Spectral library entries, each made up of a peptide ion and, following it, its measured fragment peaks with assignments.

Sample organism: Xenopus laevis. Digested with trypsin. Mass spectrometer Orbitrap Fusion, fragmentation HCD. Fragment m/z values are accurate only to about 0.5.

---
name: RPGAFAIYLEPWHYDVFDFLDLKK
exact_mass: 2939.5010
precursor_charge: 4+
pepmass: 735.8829
mz: [1403.64, 1402.71, 1290.62, 1186.97, 1185.44, 1124.22, 1118.44, 1115.67, 1114.67, 1096.48, 1033.66, 1032.44, 1015.30, 1005.96, 989.50, 967.51, 959.68, 958.66, 912.03, 903.58, 879.52, 878.39, 877.42, 876.43, 872.76, 869.30, 770.78, 763.45, 714.37, 713.35, 685.32, 684.62, 639.14, 616.36, 601.27, 600.26, 590.49, 573.16, 572.35, 557.60, 529.28, 512.63, 486.12, 485.09, 438.96, 422.15, 388.22, 382.40, 364.25, 357.07, 335.02, 300.69, 277.18, 260.99, 249.17, 227.03, 219.19, 215.11, 187.15, 147.07, 136.02, 133.08, 129.07, 120.15]
intensity: [17, 16, 19, 17, 15, 18, 22, 24, 50, 15, 25, 19, 23, 19, 32, 23, 25, 36, 77, 25, 20, 32, 38, 48, 22, 21, 45, 27, 55, 77, 31, 16, 17, 20, 38, 75, 23, 15, 20, 15, 33, 24, 17, 14, 32, 16, 31, 19, 20, 23, 70, 26, 18, 26, 23, 17, 18, 43, 63, 24, 100, 36, 64, 29]
annotation: ["y11 isotope", "y11", null, null, null, null, "b10", null, "y17(2+)", null, null, "b17(2+)", null, null, "b9", "y15-H2O(2+)", null, "b16(2+)", "y14(2+)", null, null, null, null, "b8", null, null, "y12(2+)", "y6", null, "b7", "a7", null, null, "y5", "b6 isotope", "b6", null, null, null, null, "b5", null, null, null, "b8(2+)", null, "y3", "y6(2+)", "b4-H2O", "b7(2+)", null, "b6(2+)", null, null, null, null, null, null, null, "y1", "immonium Y", null, "a1 or y1-H2O", "immonium F"]
How sure: 99%

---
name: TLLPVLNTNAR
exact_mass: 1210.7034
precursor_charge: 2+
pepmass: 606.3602
mz: [1184.86, 1169.70, 1164.66, 1163.56, 1155.49, 1154.55, 1055.47, 1054.42, 1053.56, 1035.59, 1026.37, 1022.61, 998.53, 997.55, 966.48, 965.75, 940.51, 939.79, 896.83, 886.54, 885.43, 884.46, 868.44, 867.50, 792.36, 788.36, 787.38, 785.23, 781.54, 747.22, 689.30, 688.25, 630.11, 601.37, 576.28, 575.31, 562.05, 560.26, 552.70, 513.97, 499.42, 478.17, 461.21, 447.18, 444.02, 442.83, 397.27, 396.48, 382.42, 328.17, 320.23, 311.19, 284.11, 249.13, 221.05, 216.11, 215.10, 213.14, 197.08, 187.11, 169.14, 159.12, 136.14, 129.07]
intensity: [2, 2, 2, 2, 3, 3, 4, 4, 6, 2, 7, 2, 9, 12, 5, 4, 4, 6, 5, 5, 67, 100, 12, 15, 6, 9, 16, 6, 6, 6, 15, 38, 7, 6, 7, 18, 5, 5, 5, 4, 12, 8, 6, 7, 6, 49, 7, 7, 6, 7, 6, 7, 14, 13, 41, 12, 76, 9, 14, 66, 22, 15, 16, 20]
annotation: [null, null, null, null, null, null, null, null, null, null, null, null, "y9 isotope", "y9", "b9", null, null, null, null, null, "y8 isotope", "y8", null, "y8-NH3", null, "y7 isotope", "y7", null, null, null, "y6 isotope", "y6", null, null, "y5 isotope", "y5", null, null, null, null, "y9(2+)", null, "y4", null, null, "y8(2+)", null, null, null, "b3", null, "b3-NH3", null, null, null, null, "b2", null, "b2-H2O", "a2", null, null, null, null]
How sure: 99%